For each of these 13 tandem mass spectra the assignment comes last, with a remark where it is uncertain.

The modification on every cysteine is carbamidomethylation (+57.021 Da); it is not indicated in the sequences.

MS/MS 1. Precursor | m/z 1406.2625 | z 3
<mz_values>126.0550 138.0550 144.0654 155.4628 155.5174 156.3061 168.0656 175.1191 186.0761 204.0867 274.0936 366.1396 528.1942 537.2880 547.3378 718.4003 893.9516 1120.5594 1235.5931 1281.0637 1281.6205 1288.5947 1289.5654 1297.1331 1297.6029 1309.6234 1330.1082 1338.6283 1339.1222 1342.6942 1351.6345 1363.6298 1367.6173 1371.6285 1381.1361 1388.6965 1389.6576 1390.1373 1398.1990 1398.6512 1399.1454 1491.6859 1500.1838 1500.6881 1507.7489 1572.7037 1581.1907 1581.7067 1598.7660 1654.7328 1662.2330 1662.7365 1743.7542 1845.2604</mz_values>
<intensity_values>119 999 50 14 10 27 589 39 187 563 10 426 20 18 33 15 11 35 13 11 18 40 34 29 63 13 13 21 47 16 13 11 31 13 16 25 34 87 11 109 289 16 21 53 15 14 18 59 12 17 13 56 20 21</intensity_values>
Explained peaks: HexNAc fragment oxonium = 138.0550, HexNAc-2H2O oxonium = 168.0656, HexNAc oxonium = 204.0867, HexHexNAc oxonium = 366.1396, Y1++ isotope = 1399.1454, HexNAc-H2O oxonium = 186.0761, Y1++ = 1398.6512, Y4++ isotope = 1662.7365, Y2++ isotope = 1500.6881, HexNAc fragment oxonium = 144.0654, y1 = 175.1191, y9 = 1120.5594, y4 = 547.3378, Y2++ = 1500.1838, Hex2HexNAc oxonium = 528.1942, Y3++ = 1581.1907, y6 = 718.4003, y10 = 1235.5931, Y4++ = 1662.2330
Call: QLSCVANQN(+1622.58)GSQADCELGNPFKR via the M+1 peak
Reliability: 0.90
Matched intensity: 79%
Bonds covered: 5 of 22
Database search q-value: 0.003

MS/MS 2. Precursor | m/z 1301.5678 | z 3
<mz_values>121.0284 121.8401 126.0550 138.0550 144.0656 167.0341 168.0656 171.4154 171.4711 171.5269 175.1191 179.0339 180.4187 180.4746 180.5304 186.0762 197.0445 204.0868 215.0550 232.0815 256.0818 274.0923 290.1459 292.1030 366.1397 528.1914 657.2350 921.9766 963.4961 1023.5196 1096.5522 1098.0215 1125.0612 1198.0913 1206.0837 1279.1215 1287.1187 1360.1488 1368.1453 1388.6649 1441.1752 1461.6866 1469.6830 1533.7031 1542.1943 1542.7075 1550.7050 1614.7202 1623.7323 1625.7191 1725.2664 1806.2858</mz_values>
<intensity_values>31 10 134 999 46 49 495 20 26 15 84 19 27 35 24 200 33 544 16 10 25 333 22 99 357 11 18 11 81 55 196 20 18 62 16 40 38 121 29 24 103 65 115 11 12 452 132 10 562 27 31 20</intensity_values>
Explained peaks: none
Call: no reliable match

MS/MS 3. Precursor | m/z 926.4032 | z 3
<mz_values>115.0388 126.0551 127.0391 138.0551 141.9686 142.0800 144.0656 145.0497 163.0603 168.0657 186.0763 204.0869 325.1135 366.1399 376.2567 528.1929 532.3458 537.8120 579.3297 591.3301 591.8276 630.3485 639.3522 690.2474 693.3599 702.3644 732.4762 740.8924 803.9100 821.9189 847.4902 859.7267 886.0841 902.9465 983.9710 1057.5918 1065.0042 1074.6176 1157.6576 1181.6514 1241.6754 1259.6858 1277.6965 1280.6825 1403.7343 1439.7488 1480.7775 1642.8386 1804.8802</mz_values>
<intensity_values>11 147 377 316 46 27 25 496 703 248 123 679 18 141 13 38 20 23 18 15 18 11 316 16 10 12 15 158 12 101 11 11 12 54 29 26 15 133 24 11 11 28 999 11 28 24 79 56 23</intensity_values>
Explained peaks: Y1 = 1277.6965, HexNAc oxonium = 204.0869, Y1++ = 639.3522, HexNAc fragment oxonium = 138.0551, HexNAc-2H2O oxonium = 168.0657, Y2++ = 740.8924, HexHexNAc oxonium = 366.1399, Y0 = 1074.6176, HexNAc-H2O oxonium = 186.0763, Y3++ = 821.9189, Y2 = 1480.7775, Y3 = 1642.8386, Y4++ = 902.9465, Hex2HexNAc oxonium = 528.1929, Y5++ = 983.9710, HexNAc fragment oxonium = 144.0656, Y0++ = 537.8120, Y4 = 1804.8802, y5 = 532.3458, y3 = 376.2567, y8 = 847.4902
Call: LN(+1702.58)DTVGVTKK
Reliability: 0.90
Mass error: -0.6 ppm
Matched intensity: 62%
Bonds covered: 3 of 9
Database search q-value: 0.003

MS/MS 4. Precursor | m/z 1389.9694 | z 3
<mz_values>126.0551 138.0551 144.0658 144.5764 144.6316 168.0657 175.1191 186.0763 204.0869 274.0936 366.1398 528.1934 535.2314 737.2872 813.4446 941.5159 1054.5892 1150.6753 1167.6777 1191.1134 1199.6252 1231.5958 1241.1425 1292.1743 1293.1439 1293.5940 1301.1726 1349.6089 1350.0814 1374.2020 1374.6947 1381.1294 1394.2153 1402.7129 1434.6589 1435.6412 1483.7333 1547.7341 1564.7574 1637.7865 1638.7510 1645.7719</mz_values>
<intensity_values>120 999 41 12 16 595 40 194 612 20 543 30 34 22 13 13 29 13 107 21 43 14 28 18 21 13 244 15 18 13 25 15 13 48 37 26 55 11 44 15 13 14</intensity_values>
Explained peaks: HexNAc fragment oxonium = 138.0551, HexNAc oxonium = 204.0869, HexNAc-2H2O oxonium = 168.0657, HexHexNAc oxonium = 366.1398, Y1++ = 1301.1726, HexNAc-H2O oxonium = 186.0763, b10 = 1167.6777, Y3++ = 1483.7333, Y2++ = 1402.7129, Y4++ = 1564.7574, Y0++ = 1199.6252, HexNAc fragment oxonium = 144.0658, y1 = 175.1191, y4 = 535.2314, Hex2HexNAc oxonium = 528.1934, b9 = 1054.5892, Y1+Fuc++ isotope = 1374.6947, y6 = 737.2872, Y5++ = 1645.7719, y11 = 1231.5958, b8 = 941.5159, b7 = 813.4446, Y1+Fuc++ = 1374.2020
Call: KIESINQQLLPLGN(+1768.64)ISDNMDR via the M+1 peak
Reliability: 0.90
Matched intensity: 89%
Bonds covered: 7 of 20
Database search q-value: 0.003

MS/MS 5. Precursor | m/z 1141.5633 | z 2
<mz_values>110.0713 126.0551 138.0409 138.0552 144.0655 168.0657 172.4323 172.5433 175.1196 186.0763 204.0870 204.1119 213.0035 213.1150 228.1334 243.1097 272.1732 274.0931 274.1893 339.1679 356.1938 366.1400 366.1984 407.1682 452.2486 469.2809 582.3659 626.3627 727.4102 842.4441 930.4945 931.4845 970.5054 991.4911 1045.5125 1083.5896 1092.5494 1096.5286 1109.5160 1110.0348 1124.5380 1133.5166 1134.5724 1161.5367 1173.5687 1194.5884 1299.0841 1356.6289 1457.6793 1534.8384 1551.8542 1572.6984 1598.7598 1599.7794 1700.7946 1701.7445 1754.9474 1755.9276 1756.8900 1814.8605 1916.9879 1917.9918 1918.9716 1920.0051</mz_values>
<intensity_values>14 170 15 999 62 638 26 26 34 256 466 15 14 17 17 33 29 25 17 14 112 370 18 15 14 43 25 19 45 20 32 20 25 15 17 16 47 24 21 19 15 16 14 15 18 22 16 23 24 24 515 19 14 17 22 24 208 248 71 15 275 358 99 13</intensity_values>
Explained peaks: HexNAc fragment oxonium = 138.0552, HexNAc-2H2O oxonium = 168.0657, Y0 = 1551.8542, HexNAc oxonium = 204.0870, HexHexNAc oxonium = 366.1400, HexNAc-H2O oxonium = 186.0763, Y1 = 1754.9474, b3 = 356.1938, HexNAc fragment oxonium = 144.0655, y7 = 727.4102, b4 = 469.2809, y1 = 175.1196, internal NQ = 243.1097, y2 = 272.1732, y9 = 970.5054, b5 = 582.3659, y8 = 842.4441, y6 = 626.3627, b2 = 228.1334, y10 = 1083.5896, b3-NH3 = 339.1679, b4-NH3 = 452.2486
Call: INQLLQDTPVASPR and O-linked sugar of composition HexNAc2Hex2 (+730.264 Da), position not fixed by the fragments
Reliability: 0.90

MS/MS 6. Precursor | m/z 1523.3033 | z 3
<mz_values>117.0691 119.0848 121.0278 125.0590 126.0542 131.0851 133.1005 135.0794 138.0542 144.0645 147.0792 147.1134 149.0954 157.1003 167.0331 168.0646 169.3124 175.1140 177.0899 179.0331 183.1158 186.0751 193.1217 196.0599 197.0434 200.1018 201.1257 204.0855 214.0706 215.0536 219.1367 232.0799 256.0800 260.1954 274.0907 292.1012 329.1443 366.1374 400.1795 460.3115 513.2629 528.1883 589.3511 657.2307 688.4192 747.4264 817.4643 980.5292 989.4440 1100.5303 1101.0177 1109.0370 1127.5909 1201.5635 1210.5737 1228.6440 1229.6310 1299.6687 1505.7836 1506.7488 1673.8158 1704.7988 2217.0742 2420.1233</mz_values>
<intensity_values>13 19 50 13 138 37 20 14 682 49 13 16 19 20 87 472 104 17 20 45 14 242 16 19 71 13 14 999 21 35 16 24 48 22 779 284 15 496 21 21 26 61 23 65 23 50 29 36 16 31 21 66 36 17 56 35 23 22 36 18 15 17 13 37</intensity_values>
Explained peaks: HexNAc oxonium = 204.0855, HexNAc fragment oxonium = 138.0542, HexHexNAc oxonium = 366.1374, HexNAc-2H2O oxonium = 168.0646, HexNAc-H2O oxonium = 186.0751, Y0++ = 1109.0370, Hex2HexNAc oxonium = 528.1883, Y1++ = 1210.5737, HexNAc fragment oxonium = 144.0645, Y1 = 2420.1233, y9 = 1127.5909, y8 = 980.5292, y10 = 1228.6440, y7 = 817.4643, b5 = 513.2629, y5 = 589.3511, y6 = 688.4192, y11 = 1299.6687, y2 = 260.1954, y4 = 460.3115, b4 = 400.1795, y15 = 1704.7988, y1 = 147.1134, b10 = 989.4440, b3 = 329.1443, b2 = 200.1018, Y0 = 2217.0742
Call: AQEALSM(+15.99)GNATFYEVESILK with an N-glycan of about 2351 Da, composition not settled
Reliability: 0.90

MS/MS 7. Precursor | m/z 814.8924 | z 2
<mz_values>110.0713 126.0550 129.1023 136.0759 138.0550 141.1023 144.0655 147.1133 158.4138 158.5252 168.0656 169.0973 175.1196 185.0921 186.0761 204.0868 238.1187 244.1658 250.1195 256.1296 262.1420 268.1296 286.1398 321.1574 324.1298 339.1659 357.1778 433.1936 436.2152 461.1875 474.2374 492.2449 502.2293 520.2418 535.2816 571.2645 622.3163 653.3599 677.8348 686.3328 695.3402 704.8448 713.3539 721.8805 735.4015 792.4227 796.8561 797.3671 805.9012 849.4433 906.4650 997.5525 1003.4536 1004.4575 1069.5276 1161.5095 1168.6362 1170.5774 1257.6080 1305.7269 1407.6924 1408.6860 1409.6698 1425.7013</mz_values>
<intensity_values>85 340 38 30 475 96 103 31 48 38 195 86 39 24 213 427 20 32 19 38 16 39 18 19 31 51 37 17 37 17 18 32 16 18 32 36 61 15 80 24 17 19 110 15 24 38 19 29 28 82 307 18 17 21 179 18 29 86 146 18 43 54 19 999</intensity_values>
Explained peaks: Y0 = 1425.7013, HexNAc fragment oxonium = 138.0550, HexNAc oxonium = 204.0868, y10 = 906.4650, HexNAc-H2O oxonium = 186.0761, HexNAc-2H2O oxonium = 168.0656, y11 = 1069.5276, y13 = 1257.6080, Y0++ = 713.3539, HexNAc fragment oxonium = 144.0655, a2 = 141.1023, y12 = 1170.5774, b2 = 169.0973, y9 = 849.4433, y14++ = 677.8348, y6 = 622.3163, b4-H2O = 339.1659, y1 = 175.1196, internal PST-H2O = 268.1296, b3 = 256.1296, y8 = 792.4227, y4 = 436.2152, b4 = 357.1778, y5 = 535.2816, a5 = 492.2449, imm Y = 136.0759, internal PS = 185.0921, y7 = 735.4015, b3-H2O = 238.1187, b5 = 520.2418, internal PST = 286.1398, b5-H2O = 502.2293
Call: APSTYGGGLSVSSSR with O-linked sugar of composition HexNAc1 (+203.079 Da) (unlocalised)
Reliability: 0.90

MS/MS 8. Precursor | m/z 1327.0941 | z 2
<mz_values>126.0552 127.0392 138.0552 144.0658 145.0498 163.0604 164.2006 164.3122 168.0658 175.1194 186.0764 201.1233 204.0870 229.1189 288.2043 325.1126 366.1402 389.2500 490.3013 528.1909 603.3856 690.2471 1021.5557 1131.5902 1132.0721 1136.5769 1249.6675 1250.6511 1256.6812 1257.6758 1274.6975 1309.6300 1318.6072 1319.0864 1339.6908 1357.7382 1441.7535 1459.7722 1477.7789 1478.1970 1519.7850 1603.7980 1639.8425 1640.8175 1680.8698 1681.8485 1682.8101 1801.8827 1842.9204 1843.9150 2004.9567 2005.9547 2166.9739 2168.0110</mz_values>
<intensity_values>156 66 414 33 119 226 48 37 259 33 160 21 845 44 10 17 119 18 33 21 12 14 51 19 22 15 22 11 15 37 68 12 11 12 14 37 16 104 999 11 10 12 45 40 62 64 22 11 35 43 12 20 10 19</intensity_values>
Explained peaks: Y1 = 1477.7789, HexNAc oxonium = 204.0870, HexNAc fragment oxonium = 138.0552, HexNAc-2H2O oxonium = 168.0658, HexNAc-H2O oxonium = 186.0764, HexHexNAc oxonium = 366.1402, Y0 = 1274.6975, Y2 = 1680.8698, b2 = 229.1189, Y3 isotope = 1843.9150, Y3 = 1842.9204, y1 = 175.1194, HexNAc fragment oxonium = 144.0658, y4 = 490.3013, a2 = 201.1233, Hex2HexNAc oxonium = 528.1909, Y4 isotope = 2005.9547, y3 = 389.2500, y5 = 603.3856, Y4 = 2004.9567, y2 = 288.2043
Call: EVIDTN(+1378.48)LTTLR
Reliability: 0.90
Mass error: +3.8 ppm
Matched intensity: 71%
Bonds covered: 6 of 10
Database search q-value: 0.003

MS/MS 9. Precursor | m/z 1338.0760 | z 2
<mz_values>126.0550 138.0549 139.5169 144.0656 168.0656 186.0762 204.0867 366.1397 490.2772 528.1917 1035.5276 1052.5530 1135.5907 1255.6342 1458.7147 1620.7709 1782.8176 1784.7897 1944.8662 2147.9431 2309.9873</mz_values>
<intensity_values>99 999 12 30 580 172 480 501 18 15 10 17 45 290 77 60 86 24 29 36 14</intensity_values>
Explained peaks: none
Call: unassigned

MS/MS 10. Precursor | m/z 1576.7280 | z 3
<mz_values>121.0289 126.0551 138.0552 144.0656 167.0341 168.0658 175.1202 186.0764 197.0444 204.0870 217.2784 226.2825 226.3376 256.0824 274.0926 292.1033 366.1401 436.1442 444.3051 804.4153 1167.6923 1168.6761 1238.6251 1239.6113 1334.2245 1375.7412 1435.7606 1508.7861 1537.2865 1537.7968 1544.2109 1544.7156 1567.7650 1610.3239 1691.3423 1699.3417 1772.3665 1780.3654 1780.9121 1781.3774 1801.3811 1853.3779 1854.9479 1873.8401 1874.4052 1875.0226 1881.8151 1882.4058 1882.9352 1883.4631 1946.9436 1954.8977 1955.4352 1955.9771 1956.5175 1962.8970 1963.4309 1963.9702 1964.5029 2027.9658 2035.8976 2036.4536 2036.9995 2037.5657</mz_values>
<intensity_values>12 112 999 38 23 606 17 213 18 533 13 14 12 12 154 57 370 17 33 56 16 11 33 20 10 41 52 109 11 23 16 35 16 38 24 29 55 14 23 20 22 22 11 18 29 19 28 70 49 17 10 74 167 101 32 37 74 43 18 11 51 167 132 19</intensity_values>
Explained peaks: none
Call: none found

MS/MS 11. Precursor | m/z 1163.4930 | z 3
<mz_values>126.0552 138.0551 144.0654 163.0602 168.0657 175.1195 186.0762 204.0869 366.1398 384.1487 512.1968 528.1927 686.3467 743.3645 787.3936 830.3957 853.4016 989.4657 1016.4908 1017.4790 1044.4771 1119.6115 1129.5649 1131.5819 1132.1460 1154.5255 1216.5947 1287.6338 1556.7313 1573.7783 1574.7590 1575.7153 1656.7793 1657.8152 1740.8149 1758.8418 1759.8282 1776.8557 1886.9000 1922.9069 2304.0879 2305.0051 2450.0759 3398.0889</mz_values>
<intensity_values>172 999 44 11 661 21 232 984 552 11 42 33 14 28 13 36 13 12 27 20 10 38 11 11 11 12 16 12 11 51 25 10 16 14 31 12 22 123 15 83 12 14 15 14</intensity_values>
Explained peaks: HexNAc fragment oxonium = 138.0551, HexNAc oxonium = 204.0869, HexNAc-2H2O oxonium = 168.0657, HexHexNAc oxonium = 366.1398, HexNAc-H2O oxonium = 186.0762, Y1 = 1776.8557, Y1+Fuc = 1922.9069, Y0 = 1573.7783, HexNAc fragment oxonium = 144.0654, HexHexNAcFuc oxonium = 512.1968, y8 = 830.3957, Hex2HexNAc oxonium = 528.1927, y7 = 743.3645, y9 = 1016.4908, y1 = 175.1195, y11 = 1216.5947, y6 = 686.3467, Y0++ = 787.3936, y12 = 1287.6338, y10 = 1129.5649
Call: NATASLWSGPGLEDR with an N-glycan of about 1915 Da, composition not settled
Reliability: 0.90

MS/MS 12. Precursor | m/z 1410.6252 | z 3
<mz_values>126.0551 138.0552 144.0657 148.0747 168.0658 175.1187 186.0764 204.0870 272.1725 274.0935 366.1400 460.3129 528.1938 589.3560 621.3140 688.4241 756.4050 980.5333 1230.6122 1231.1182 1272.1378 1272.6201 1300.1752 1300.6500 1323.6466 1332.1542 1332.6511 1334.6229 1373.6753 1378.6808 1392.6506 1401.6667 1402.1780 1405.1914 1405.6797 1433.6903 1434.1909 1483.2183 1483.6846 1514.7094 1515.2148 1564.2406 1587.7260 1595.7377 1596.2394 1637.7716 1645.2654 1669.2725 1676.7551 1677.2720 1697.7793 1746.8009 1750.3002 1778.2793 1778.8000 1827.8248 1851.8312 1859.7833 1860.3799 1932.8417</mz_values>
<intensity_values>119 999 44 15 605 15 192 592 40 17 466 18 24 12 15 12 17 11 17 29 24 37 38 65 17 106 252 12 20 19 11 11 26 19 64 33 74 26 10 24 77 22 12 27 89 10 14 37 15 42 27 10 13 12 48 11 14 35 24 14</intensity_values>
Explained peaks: HexNAc fragment oxonium = 138.0552, HexNAc-2H2O oxonium = 168.0658, HexNAc oxonium = 204.0870, HexHexNAc oxonium = 366.1400, Y1++ isotope = 1332.6511, HexNAc-H2O oxonium = 186.0764, Y1++ = 1332.1542, Y4++ isotope = 1596.2394, Y3++ isotope = 1515.2148, Y2++ isotope = 1434.1909, HexNAc fragment oxonium = 144.0657, Y2++ = 1433.6903, Y0++ isotope = 1231.1182, Y4++ = 1595.7377, Y3++ = 1514.7094, Hex2HexNAc oxonium = 528.1938, y4 = 460.3129, Y0++ = 1230.6122, b7 = 756.4050, Y5++ = 1676.7551, y5 = 589.3560, y6 = 688.4241, y8 = 980.5333
Call: SRAQEALSM(+15.99)GN(+1768.64)ATFYEVESILK via the M+1 peak
Reliability: 0.90
Matched intensity: 79%
Bonds covered: 5 of 21
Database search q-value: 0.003

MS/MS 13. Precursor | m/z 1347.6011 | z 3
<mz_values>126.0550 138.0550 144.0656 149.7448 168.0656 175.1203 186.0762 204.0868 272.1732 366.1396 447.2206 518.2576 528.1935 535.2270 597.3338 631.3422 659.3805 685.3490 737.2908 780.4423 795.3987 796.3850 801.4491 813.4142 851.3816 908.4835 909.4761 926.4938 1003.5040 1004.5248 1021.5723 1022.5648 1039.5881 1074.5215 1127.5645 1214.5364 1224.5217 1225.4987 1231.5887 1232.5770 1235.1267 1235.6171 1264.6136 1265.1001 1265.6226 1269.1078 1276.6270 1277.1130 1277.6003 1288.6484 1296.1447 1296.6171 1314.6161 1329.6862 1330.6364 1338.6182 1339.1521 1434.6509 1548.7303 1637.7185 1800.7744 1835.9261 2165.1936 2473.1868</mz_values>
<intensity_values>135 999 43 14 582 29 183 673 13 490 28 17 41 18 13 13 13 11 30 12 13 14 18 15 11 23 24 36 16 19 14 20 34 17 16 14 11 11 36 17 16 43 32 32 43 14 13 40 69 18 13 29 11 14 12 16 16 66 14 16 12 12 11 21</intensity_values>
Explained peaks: none
Call: no peptide assigned

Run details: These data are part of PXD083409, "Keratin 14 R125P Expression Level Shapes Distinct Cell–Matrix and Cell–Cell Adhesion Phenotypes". The material is from Homo sapiens. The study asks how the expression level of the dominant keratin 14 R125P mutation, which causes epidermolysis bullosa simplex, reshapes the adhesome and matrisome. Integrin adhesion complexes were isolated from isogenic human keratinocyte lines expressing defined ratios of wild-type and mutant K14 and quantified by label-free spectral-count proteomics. Proteins were subjected to digestion with trypsin. Spectra were acquired on Q Exactive HF.